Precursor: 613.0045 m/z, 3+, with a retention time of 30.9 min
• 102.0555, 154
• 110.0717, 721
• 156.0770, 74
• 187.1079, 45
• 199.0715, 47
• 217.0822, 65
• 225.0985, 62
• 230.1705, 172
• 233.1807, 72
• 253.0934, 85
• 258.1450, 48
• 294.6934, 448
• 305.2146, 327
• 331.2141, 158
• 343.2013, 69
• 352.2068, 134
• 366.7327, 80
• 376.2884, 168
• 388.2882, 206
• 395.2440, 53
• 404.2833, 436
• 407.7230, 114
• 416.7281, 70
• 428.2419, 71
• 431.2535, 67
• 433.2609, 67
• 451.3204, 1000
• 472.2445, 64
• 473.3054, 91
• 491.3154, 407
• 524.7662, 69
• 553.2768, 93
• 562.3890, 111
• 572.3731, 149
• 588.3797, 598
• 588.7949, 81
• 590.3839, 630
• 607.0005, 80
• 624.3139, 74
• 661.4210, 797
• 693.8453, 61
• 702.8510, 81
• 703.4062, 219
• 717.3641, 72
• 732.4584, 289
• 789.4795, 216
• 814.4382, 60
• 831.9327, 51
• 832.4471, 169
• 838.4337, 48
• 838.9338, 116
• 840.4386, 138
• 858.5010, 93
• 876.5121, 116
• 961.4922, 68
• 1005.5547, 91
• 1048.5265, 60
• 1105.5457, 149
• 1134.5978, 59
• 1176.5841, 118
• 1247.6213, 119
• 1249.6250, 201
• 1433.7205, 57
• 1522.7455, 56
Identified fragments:
451.3204: y1 +K(+304.21)
588.3797: y2 +H
294.6934: y2(2+)
703.4062: y3 +D
352.2068: y3(2+)
832.4471: y4 +E
416.7281: y4(2+)
961.4922: y5 +E
1048.5265: y6 +S
524.7662: y6(2+)
1105.5457: y7 +G
553.2768: y7(2+)
1176.5841: y8 +A
588.7949: y8(2+)
1247.6213: y9 +A
624.3139: y9(2+)
1433.7205: y11 +SV
717.3641: y11(2+)
404.2833: b1 +(+304.21)-V
491.3154: b2 +S
590.3839: b3 +V
661.4210: b4 +A
732.4584: b5 +A
789.4795: b6 +G
876.5121: b7 +S
1005.5547: b8 +E
1134.5978: b9 +E
1249.6250: b10 +D
693.8453: b11(2+) +H
343.2013: y3-H2O(2+)
814.4382: y4-H2O
407.7230: y4-H2O(2+)
472.2445: y5-H2O(2+)
473.3054: b2-H2O
572.3731: b3-H2O
858.5010: b7-H2O
376.2884: a1
562.3890: a3
607.0005: p-H2O(3+)
187.1079: int SV
199.0715: int SE-H2O
217.0822: int SE
225.0985: int DH-CO
253.0934: int DH
258.1450: int SVA
102.0555: immonium E
110.0717: immonium H
305.2146: whole tag
Candidate sequences:
#1 (+304.21)-VSVAAGSEEDHK(+304.21)	99%
PTMs: a TMTpro tag on the N-terminus and a TMTpro tag on K12
Elemental formula: C66[13C]14H131N17[15N]4O27
Monoisotopic mass: 1835.9874 Da
Precursor error: +2.3 ppm
Backbone bonds with an ion: 11 of 11
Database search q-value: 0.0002
Source protein: DNA-directed RNA polymerase I subunit RPA49 (POLR1E, Q9GZS1)
Organism: Homo sapiens
Observed mass: 1835.992 Da
Stretches of unproven order: none

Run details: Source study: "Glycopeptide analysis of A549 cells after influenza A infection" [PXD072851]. Sample details: organism: Homo sapiens; influenza A virus; strain: A549; material: cells; fraction: F14. enzyme=trypsin. Dissociation method: HCD.